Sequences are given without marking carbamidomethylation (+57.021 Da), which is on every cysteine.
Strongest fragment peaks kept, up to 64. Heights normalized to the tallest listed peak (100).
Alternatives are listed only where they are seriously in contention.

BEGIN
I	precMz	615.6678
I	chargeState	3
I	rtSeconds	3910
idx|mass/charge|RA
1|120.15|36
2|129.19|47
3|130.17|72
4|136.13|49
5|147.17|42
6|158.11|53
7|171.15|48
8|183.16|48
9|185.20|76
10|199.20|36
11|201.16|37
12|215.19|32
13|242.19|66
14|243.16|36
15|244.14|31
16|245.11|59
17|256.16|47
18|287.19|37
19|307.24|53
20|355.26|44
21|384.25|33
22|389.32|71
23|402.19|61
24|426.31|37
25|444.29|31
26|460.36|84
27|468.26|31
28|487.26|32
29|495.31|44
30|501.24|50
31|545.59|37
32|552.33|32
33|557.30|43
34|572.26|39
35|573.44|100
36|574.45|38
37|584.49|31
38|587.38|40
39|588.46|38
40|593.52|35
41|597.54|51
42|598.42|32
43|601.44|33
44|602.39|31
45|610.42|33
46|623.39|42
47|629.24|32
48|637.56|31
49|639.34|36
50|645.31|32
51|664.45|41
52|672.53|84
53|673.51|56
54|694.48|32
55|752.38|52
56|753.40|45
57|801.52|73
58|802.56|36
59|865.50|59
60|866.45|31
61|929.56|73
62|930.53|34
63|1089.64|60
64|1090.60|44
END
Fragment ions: y3 +LTR (389.32), y4 +A (460.36), y5 +I (573.44), y6 +V (672.53), y7 +E (801.52), y9 +GA (929.56), y10 +C (1089.64), y10(2+) (545.59), b5 (444.29), b6 +L (557.30), b10(2+) (487.26), b12(2+) +AE (587.38), y5 13C (574.45), y7 13C (802.56), y9 13C (930.53), y10 13C (1090.60)
Candidates, best first:
  STAIALAQCGAEVIALTR [secure]
Molecular formula: C78H137N23O26S; Calculated monoisotopic mass: 1843.9826 Da; Precursor mass error: -0.5 ppm; Bonds covered: 10 of 17; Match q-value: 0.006; Neutral mass: 1843.982 Da

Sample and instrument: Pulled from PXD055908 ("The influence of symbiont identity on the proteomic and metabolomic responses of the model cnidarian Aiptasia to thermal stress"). In terms of species, the sample is from Exaiptasia diaphana. Sample details: material: host tissue fraction (symbionts removed). Digestion of the proteins employed trypsin. Acquisition: HCD on Orbitrap Fusion Lumos. Low-resolution MS/MS; allow 0.5 m/z on fragment masses.